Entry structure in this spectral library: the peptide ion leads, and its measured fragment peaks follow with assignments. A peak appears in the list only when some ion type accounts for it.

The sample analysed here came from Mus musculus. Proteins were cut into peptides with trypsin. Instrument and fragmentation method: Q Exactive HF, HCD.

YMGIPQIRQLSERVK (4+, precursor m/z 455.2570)
102.055,"37"[imm. E] 104.053,"80"[imm. M] 129.102,"124"[y1-H2O] 130.087,"72"[y1-NH3] 136.076,"584"[imm. Y]
147.112,"116"[y1] 267.116,"288"[a2] 295.110,"39"[b2] 352.133,"33"[b3] 451.936,"437"[y11^3]
508.304,"34"[y8^2] 531.325,"35"[y4] 564.844,"153"[y9^2] 618.355,"52"[y5] 620.363,"69"[y10-NH3^2]
628.874,"205"[y10^2] 668.886,"128"[y11-NH3^2] 677.401,"999"[y11^2] 762.451,"117"[y13^2]
ID confidence: almost certain, 99%

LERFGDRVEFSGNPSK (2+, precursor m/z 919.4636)
129.102,"50"[y1-H2O] 147.114,"42"[y1] 313.187,"71"[y3-H2O] 331.197,"373"[y3] 399.234,"56"[b3]
428.214,"124"[y4-NH3] 445.240,"228"[y4] 589.300,"126"[y6] 718.351,"371"[b6] 736.358,"97"[y7]
754.368,"159"[b13^2] 789.888,"61"[y14-NH3^2] 798.399,"177"[y14^2] 846.409,"122"[b15^2] 856.447,"298"[b7-H2O]
910.457,"510"[prec-H2O^2] 910.954,"999"[prec-NH3^2] 1120.573,"231"[y10]
ID confidence: almost certain, 99%